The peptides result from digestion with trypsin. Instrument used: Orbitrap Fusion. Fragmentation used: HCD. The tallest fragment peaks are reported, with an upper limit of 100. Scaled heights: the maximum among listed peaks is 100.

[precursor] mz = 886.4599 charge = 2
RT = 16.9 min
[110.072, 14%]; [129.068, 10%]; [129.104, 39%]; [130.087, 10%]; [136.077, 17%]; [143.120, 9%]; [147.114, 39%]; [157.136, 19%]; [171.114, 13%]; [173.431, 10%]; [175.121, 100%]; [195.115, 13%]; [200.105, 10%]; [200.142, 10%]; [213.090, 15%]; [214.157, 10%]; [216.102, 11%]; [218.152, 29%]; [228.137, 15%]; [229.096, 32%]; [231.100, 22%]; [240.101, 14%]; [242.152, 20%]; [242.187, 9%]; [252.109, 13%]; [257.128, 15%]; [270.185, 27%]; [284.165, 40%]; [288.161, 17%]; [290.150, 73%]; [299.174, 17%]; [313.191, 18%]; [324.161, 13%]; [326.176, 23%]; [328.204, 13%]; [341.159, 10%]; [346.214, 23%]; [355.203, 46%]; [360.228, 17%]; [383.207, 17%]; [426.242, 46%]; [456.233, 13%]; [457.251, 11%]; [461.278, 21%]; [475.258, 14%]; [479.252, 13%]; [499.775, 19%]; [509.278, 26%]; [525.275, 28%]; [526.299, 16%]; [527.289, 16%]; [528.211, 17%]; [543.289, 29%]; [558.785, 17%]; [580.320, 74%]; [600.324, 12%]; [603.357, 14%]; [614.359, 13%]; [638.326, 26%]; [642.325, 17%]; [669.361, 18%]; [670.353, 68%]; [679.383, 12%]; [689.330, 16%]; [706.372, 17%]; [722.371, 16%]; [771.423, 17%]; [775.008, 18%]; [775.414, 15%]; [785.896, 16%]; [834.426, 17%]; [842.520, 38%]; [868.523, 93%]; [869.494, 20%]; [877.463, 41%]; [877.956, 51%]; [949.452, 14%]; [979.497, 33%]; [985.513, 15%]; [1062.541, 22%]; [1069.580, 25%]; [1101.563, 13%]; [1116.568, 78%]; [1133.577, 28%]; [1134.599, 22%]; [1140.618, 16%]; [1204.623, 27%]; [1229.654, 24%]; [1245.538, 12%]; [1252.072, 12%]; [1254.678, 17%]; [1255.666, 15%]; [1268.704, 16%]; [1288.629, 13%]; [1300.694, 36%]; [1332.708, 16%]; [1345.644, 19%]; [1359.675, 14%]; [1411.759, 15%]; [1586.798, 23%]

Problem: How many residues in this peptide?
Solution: Residues: 15.

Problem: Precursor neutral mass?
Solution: Applying (m/z − 1.00728) × 2 yields 1770.905 Da.

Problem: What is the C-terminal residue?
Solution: K, lysine.

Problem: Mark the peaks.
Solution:
110.072  H immonium
129.104  y1-H2O
130.087  y1-NH3
136.077  Y immonium
147.114  y1
200.142  y2-H2O
213.090  b2-H2O
218.152  y2
231.100  b2
313.191  int(LQA)
326.176  b3-H2O
328.204  y3-H2O
346.214  y3
457.251  y4-H2O
475.258  y4
525.275  b5-H2O
543.289  b5
558.785  y9++
638.326  y5
642.325  y11-NH3++
706.372  y12-NH3++
771.423  y13++
775.414  b7-H2O
877.463  parent-H2O++
877.956  parent-NH3++
979.497  y8
1116.568  y9
1134.599  b10
1229.654  y10
1300.694  y11

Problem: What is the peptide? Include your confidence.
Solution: ETLQAIHNNLYEQAK, probability 99%

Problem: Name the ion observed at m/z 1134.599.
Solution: The m/z 1134.599 peak is b10, meaning the first 10 residues (ETLQAIHNNL), charge 1+.

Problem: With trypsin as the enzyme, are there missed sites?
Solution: None.

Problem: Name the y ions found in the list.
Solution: y1, y2, y3, y4, y5, y8, y9, y10, y11 and y13.

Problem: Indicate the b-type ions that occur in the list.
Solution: b2, b5 and b10.